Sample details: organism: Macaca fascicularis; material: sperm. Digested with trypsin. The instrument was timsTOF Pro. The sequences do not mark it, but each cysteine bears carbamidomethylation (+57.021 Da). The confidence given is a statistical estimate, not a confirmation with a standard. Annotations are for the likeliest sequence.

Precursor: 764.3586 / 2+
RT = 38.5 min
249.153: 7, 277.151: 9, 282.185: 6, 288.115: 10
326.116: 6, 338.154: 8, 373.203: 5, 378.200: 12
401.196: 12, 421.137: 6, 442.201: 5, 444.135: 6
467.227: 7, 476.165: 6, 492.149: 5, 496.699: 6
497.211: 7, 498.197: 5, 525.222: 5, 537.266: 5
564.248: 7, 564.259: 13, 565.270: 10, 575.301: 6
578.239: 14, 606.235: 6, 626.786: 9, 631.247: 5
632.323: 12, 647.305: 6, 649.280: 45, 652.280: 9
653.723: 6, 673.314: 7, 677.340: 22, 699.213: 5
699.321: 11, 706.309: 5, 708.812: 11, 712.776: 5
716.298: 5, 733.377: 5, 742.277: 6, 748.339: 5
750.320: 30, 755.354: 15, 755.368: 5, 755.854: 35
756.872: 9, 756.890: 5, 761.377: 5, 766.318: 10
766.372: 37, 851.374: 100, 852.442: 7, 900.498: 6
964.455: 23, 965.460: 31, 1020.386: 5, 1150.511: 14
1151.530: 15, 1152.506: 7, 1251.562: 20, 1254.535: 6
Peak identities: 578.239 = y4, 649.280 = y5, 750.320 = y6, 851.374 = y7, 964.455 = y8, 1150.511 = y10, 1251.562 = y11, 277.151 = b2, 378.200 = b3, 564.259 = b5, 677.340 = b6, 249.153 = a2, 755.354 = prec-18(2+), 288.115 = int(TGE), 401.196 = int(TGEI)
Best match: LYTGEITTACWGR
Confidence: 0.99
Modifications: only the fixed ones
Chemical formula: C67H102N18O21S
Precursor mass error: -10.5 ppm
Explained intensity: 46%
Bond coverage: 7 of 12
Measured neutral mass: 1526.703 Da
Peptide ends: one end was not made by the enzyme
Order taken from the database: L1-Y2, G4-E5, C10-R13